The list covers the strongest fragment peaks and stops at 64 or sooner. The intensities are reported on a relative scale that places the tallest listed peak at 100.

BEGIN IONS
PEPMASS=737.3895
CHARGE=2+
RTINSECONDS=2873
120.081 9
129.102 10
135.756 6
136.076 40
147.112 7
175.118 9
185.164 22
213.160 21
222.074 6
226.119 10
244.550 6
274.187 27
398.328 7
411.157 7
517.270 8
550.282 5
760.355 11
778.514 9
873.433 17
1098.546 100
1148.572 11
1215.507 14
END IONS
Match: VLYPQLQDQDVR
Certainty: very high
Other contenders: none
Mods: none
Molecular formula: C65H104N18O21
Calculated mass: 1472.7623 Da
Share of listed intensity explained: 73%
Bonds covered: 7 of 11
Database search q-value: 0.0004
Measured neutral mass: 1472.764 Da
Peak labels:
  136.076 imm. Y
  175.118 y1
  185.164 a2
  213.160 b2
  226.119 PQ internal
  274.187 y2
  517.270 y4
  760.355 y6
  873.433 y7
  1098.546 y9

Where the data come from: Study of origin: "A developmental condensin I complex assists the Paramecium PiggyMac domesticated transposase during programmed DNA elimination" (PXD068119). The sample analysed here came from Paramecium tetraurelia. For digestion, trypsin was used. Run on timsTOF Pro 2.